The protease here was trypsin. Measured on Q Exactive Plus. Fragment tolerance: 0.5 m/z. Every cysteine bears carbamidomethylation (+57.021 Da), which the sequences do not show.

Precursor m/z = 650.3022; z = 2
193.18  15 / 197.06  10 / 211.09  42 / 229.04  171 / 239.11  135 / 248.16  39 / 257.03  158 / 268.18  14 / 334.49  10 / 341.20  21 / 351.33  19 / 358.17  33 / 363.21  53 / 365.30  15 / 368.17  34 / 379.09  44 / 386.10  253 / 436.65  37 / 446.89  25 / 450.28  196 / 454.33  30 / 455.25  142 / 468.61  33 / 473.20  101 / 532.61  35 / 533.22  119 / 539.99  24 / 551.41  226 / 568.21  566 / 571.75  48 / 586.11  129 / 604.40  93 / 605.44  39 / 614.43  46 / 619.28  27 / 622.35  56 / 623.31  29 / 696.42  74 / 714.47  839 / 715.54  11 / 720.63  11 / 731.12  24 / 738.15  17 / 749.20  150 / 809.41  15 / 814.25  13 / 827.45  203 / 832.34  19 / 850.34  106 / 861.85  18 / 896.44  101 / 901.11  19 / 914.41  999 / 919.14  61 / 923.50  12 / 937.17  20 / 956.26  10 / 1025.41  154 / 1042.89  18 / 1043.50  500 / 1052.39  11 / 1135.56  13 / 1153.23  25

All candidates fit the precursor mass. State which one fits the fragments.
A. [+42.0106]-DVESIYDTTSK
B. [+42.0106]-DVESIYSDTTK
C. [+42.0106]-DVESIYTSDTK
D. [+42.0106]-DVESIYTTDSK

The peptide is [+42.0106]-DVESIYTSDTK (C). Series b and y, matched ions: 14 for A, 15 for B, 19 for C and 15 for D.

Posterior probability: 0.90
Fragment ions:
y8: 914.41
y6: 714.47
b5-H2O: 568.21
y9: 1043.50
b3: 386.10
y5: 551.41
y7: 827.45
y4: 450.28
a2: 229.04
b2: 257.03
y9-H2O: 1025.41
b6: 749.20
b4-H2O: 455.25
b2-H2O: 239.11
b5: 586.11
y5-H2O: 533.22
b7: 850.34
y8-H2O: 896.44
b4: 473.20
y6-H2O: 696.42
y3: 363.21
y10^2+: 571.75
y2: 248.16
b3-H2O: 368.17
a3: 358.17
y6 iso1: 715.54